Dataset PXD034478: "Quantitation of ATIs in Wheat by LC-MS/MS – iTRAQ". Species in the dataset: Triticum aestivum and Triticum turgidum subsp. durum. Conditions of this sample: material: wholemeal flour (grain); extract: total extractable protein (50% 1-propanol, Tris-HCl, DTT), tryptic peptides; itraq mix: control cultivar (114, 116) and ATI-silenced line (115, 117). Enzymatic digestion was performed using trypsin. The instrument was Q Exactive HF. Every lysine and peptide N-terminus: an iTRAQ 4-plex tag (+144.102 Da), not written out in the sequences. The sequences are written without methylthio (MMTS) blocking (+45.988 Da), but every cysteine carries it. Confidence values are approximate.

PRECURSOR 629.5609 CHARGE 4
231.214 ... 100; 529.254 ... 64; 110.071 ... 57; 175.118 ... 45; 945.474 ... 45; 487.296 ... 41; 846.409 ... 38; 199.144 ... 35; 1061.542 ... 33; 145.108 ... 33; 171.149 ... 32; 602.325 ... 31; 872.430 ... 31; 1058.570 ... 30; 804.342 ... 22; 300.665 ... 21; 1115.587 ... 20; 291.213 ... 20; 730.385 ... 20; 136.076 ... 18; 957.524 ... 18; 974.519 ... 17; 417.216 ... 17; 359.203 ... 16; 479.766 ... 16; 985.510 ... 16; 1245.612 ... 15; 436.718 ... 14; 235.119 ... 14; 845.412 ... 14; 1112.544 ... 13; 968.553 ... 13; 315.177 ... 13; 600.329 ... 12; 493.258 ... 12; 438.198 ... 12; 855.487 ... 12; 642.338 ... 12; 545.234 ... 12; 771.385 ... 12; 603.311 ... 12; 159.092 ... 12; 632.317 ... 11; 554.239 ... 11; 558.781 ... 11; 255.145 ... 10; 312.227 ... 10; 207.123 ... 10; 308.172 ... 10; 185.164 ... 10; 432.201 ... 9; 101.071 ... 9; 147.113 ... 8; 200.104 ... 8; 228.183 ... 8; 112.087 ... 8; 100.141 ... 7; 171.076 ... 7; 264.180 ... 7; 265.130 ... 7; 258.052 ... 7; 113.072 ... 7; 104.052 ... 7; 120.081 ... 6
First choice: YM[Oxidation]PN[Deamidated]HAMTPHISGTTIDAQLR
Probability correct: 0.80
Observed mass: 2514.214 Da
Identified fragments:
231.214 ... 100 = n/a; 529.254 ... 64 = n/a; 110.071 ... 57 = immonium H; 175.118 ... 45 = y1; 945.474 ... 45 = n/a; 487.296 ... 41 = y4; 846.409 ... 38 = n/a; 199.144 ... 35 = n/a; 1061.542 ... 33 = y10; 145.108 ... 33 = whole tag; 171.149 ... 32 = n/a; 602.325 ... 31 = y5; 872.430 ... 31 = n/a; 1058.570 ... 30 = n/a; 804.342 ... 22 = b5; 300.665 ... 21 = n/a; 1115.587 ... 20 = n/a; 291.213 ... 20 = n/a; 730.385 ... 20 = n/a; 136.076 ... 18 = immonium Y; 957.524 ... 18 = n/a; 974.519 ... 17 = y9; 417.216 ... 17 = n/a; 359.203 ... 16 = n/a; 479.766 ... 16 = n/a; 985.510 ... 16 = n/a; 1245.612 ... 15 = n/a; 436.718 ... 14 = n/a; 235.119 ... 14 = n/a; 845.412 ... 14 = n/a; 1112.544 ... 13 = n/a; 968.553 ... 13 = n/a; 315.177 ... 13 = n/a; 600.329 ... 12 = n/a; 493.258 ... 12 = n/a; 438.198 ... 12 = b6++; 855.487 ... 12 = n/a; 642.338 ... 12 = n/a; 545.234 ... 12 = b8-H2O++; 771.385 ... 12 = n/a; 603.311 ... 12 = n/a; 159.092 ... 12 = n/a; 632.317 ... 11 = n/a; 554.239 ... 11 = b8++; 558.781 ... 11 = n/a; 255.145 ... 10 = n/a; 312.227 ... 10 = n/a; 207.123 ... 10 = n/a; 308.172 ... 10 = b1; 185.164 ... 10 = n/a; 432.201 ... 9 = n/a; 101.071 ... 9 = immonium Q; 147.113 ... 8 = n/a; 200.104 ... 8 = n/a; 228.183 ... 8 = n/a; 112.087 ... 8 = immonium R-NH3; 100.141 ... 7 = n/a; 171.076 ... 7 = n/a; 264.180 ... 7 = n/a; 265.130 ... 7 = n/a; 258.052 ... 7 = n/a; 113.072 ... 7 = n/a; 104.052 ... 7 = immonium M; 120.081 ... 6 = n/a